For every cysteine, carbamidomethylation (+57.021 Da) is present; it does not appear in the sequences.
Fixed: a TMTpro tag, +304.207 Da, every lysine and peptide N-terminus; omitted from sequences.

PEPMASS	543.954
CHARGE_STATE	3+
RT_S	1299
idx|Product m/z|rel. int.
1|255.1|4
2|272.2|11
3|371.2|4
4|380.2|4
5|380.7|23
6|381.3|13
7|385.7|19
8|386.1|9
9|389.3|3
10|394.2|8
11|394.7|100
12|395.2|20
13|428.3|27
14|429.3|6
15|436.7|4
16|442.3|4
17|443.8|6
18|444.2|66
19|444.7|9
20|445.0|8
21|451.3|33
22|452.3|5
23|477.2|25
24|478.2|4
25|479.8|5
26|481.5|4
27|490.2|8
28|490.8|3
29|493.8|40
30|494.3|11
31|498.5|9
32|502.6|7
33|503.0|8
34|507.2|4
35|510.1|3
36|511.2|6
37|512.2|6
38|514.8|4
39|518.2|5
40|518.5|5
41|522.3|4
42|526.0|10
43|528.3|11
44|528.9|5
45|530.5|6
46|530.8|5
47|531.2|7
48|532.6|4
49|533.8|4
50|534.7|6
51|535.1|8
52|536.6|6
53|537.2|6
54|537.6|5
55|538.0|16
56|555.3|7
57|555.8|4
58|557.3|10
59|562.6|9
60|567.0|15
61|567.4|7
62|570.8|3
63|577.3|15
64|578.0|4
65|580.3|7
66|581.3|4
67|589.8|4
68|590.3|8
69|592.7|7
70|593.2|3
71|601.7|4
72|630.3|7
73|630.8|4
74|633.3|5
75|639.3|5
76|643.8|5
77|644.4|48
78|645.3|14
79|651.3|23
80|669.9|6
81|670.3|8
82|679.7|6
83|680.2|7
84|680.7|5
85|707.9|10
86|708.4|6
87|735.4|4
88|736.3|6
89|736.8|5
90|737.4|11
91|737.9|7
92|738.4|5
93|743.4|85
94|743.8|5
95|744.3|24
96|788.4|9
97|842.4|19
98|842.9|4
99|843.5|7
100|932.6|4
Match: GDSSHVVSEGVPR - 0.99
Chemical formula: C62[13C]7H113N19[15N]2O24
Explained intensity: 47%
Bonds covered: 9 of 12
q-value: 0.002
Protein: Biogenesis of lysosome-related organelles complex 1 subunit 4 (BLOC1S4, Q9NUP1)
Position in protein: 108-120
Species: Homo sapiens
Measured neutral mass: 1628.840 Da
Identified fragments: 394.7: b5^2+, 743.4: y7, 444.2: b6^2+, 644.4: y6, 493.8: b7^2+, 428.3: y4, 477.2: b2, 651.3: b4, 842.4: y8, 577.3: y11^2+, 645.3: y6 isotope, 528.3: b8-18^2+, 272.2: y2, 557.3: y5, 788.4: b5, 429.3: y4 isotope, 633.3: b4-18, 371.2: y3, 478.2: b2 isotope

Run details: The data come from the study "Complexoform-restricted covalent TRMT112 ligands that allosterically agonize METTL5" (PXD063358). The sample material stems from Homo sapiens. Ramos cells treated with competitors (50 µM, 3 h) then alkyne probes (10 µM, 1 h); lysate click-conjugated to biotin-azide, streptavidin-enriched, on-bead trypsin digest, TMT labelled, fractionated; C18 nanoLC, Orbitrap MS3-based TMT quantification. Conditions of this sample: strain: Ramos; material: cells; extract: streptavidin enrichment of probe-labelled proteins (protein-directed ABPP); method: TMT multiplex, MS3, Orbitrap; multiplexed conditions: DMSO or competitors FWG-1A, FWG-1B, FWG-2A, FWG-2B (50 µM, 3 h) followed by alkyne probes FWG-3A, FWG-3B, FWG-4A, FWG-4B (10 µM, 1 h); fraction: 04. Digest: trypsin. Fragmented using CID. MS2 resolution: low (0.5 m/z tolerance).